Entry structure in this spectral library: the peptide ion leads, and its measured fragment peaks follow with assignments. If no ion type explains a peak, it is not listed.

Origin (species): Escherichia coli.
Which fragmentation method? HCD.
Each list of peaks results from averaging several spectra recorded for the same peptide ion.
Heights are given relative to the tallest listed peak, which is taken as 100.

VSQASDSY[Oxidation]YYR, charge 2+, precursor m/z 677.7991
101.071 [100%] [immonium Q]
136.076 [13%] [immonium Y]
159.113 [18%] [a2]
169.097 [11%] [b2-18]
172.108 [6%] [QA-28 internal]
175.119 [30%] [y1]
187.108 [19%] [b2]
200.103 [8%] [QA internal]
216.098 [37%] [SQ internal]
297.155 [25%] [b3-18]
315.168 [9%] [b3]
501.244 [5%] [y3]
680.304 [7%] [y4]
767.335 [39%] [y5]
882.359 [23%] [y6]
969.395 [67%] [y7]
1040.429 [70%] [y8]
1151.469 [7%] [y9-17]
1168.496 [9%] [y9]
1255.518 [11%] [y10]
Confidence in the match: secure

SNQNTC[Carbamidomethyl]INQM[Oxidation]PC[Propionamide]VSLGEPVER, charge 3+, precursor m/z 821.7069
101.072 [26%] [immonium Q]
104.053 [27%] [immonium M]
143.117 [9%] [LG-28 internal]
169.134 [9%] [PV-28 internal]
171.112 [8%] [LG internal]
173.129 [20%] [SL-28 internal]
175.119 [48%] [y1]
197.129 [11%] [PV internal]
201.123 [19%] [SL internal]
202.083 [14%] [b2]
216.096 [8%] [NT internal]
228.135 [13%] [IN internal]
244.112 [38%] [PC[Propionamide]-28 internal]
272.106 [44%] [PC[Propionamide] internal]
287.132 [8%] [y2-17]
313.111 [7%] [b3-17]
330.142 [9%] [b3]
356.190 [8%] [INQ internal]
371.176 [19%] [PC[Propionamide]V internal]
444.183 [10%] [b4]
483.259 [13%] [y4-17]
500.283 [70%] [y4]
545.231 [17%] [b5]
628.820 [30%] [y11(2+)]
629.325 [32%] [y5]
669.318 [8%] [y6-17]
686.348 [100%] [y6]
799.435 [25%] [y7]
886.463 [99%] [y8]
985.534 [39%] [y9]
1159.580 [14%] [y10]
1256.631 [91%] [y11]
Confidence in the match: secure

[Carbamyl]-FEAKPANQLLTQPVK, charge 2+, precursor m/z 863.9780
101.071 [4%] [immonium Q]
102.055 [2%] [immonium E]
120.081 [14%] [immonium F]
129.102 [96%] [y1-18]
130.087 [8%] [y1-17]
147.113 [16%] [y1]
163.086 [21%] [a1]
169.097 [3%] [PA internal]
169.134 [8%] [PV-28 internal]
191.081 [41%] [b1]
197.128 [8%] [PV internal]
200.139 [46%] [AK internal]
215.139 [3%] [LT internal]
230.114 [2%] [TQ internal]
246.181 [3%] [y2]
283.140 [3%] [PAN internal]
311.172 [4%] [EAK-18 internal]
320.124 [68%] [b2]
329.181 [5%] [EAK internal]
343.234 [35%] [y3]
391.161 [16%] [b3]
411.198 [6%] [PANQ internal]
453.283 [4%] [y4-18]
454.268 [6%] [y4-17]
465.230 [2%] [b8(2+)]
471.292 [3%] [y4]
521.769 [2%] [b9(2+)]
524.282 [8%] [PANQL internal]
572.341 [10%] [y5]
604.852 [9%] [y11(2+)]
637.367 [8%] [PANQLL internal]
668.901 [10%] [y12(2+)]
685.423 [8%] [y6]
704.421 [6%] [y13(2+)]
798.508 [5%] [y7]
855.467 [5%] [prec-17(2+)]
926.567 [2%] [y8]
929.443 [3%] [b8]
1040.613 [4%] [y9]
1111.650 [4%] [y10]
1112.635 [2%] [y10 13C]
1190.687 [3%] [y11-18]
1191.677 [5%] [y11-17]
1208.700 [100%] [y11]
1336.799 [4%] [y12]
Confidence in the match: secure